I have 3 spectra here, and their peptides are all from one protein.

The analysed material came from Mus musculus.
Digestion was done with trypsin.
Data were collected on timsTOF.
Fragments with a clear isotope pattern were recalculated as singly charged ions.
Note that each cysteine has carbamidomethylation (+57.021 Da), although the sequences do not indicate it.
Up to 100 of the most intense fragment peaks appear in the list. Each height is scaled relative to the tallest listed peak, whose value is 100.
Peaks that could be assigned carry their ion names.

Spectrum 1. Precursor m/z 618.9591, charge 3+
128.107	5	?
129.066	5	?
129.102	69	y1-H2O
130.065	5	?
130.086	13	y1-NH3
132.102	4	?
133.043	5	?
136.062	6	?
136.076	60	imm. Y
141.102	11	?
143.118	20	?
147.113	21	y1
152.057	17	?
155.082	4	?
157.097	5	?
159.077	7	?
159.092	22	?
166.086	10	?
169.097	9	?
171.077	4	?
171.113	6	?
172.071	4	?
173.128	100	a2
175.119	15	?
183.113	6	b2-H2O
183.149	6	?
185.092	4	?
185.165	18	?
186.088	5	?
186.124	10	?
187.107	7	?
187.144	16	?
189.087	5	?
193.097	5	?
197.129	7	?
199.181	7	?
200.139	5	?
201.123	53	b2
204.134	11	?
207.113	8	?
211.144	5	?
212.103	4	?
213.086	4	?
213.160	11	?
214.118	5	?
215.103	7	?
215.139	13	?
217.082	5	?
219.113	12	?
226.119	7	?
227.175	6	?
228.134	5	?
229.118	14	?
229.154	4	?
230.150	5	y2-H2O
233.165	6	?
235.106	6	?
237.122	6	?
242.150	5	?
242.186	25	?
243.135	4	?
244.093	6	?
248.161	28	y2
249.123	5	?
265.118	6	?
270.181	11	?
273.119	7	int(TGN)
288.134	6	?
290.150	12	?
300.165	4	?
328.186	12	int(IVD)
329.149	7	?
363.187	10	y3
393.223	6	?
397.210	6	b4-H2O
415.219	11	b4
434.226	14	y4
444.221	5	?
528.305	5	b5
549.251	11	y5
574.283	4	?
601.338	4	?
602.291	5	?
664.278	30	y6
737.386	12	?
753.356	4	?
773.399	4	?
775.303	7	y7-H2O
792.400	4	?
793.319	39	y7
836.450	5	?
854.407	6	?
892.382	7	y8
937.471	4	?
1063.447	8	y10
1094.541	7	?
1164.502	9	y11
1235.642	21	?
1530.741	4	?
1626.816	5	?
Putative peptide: SIVDLYTGNVEDDADTK
P(correct): 99%

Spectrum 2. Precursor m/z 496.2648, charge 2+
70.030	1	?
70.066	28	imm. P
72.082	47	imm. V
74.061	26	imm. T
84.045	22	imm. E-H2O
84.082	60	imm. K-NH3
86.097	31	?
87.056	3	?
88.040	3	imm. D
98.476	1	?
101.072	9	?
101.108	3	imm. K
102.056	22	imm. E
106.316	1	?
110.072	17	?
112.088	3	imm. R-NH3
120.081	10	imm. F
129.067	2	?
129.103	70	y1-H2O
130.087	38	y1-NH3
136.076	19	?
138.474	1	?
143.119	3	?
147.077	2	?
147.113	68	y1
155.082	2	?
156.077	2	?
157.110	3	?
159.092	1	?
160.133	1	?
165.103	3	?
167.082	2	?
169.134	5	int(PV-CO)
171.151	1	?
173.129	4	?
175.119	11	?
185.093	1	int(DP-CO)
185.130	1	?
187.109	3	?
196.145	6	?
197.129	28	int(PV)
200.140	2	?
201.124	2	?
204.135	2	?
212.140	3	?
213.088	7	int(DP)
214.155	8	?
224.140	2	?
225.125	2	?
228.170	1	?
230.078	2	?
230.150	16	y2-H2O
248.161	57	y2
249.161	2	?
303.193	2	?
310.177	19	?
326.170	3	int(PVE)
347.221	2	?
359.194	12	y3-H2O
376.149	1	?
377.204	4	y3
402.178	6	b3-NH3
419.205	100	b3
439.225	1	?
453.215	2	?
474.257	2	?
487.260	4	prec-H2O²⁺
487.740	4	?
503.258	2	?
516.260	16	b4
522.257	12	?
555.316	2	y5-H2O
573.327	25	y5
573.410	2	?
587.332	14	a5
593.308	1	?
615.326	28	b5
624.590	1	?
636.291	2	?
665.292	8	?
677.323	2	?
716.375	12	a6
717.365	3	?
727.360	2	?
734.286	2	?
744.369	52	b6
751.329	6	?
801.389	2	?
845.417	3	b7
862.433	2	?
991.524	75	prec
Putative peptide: RFDPVETK
P(correct): 99%

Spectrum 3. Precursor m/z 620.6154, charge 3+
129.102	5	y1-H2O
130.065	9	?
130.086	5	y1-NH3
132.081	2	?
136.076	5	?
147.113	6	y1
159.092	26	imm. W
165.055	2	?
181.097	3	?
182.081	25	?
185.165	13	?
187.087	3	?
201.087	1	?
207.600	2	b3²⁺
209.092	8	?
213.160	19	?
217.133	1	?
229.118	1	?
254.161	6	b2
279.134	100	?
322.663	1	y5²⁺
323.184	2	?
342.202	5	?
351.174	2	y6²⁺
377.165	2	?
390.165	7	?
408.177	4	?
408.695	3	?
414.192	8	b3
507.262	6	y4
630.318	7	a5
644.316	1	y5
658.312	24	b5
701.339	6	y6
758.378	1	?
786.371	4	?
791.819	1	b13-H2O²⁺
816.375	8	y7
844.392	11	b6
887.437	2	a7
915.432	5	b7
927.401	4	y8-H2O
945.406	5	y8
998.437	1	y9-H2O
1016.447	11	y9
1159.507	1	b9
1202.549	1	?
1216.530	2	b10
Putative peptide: RPCPFWAEDGHCSIK
P(correct): 99%

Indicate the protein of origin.
ERO1-like protein beta (Ero1b, Q8R2E9).

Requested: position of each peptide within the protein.
RPCPFWAEDGHCSIK (79-93), RFDPVETK (286-293), SIVDLYTGNVEDDADTK (324-340).

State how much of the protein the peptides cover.
Residues covered: 40; residues in the protein: 467; coverage: 9%.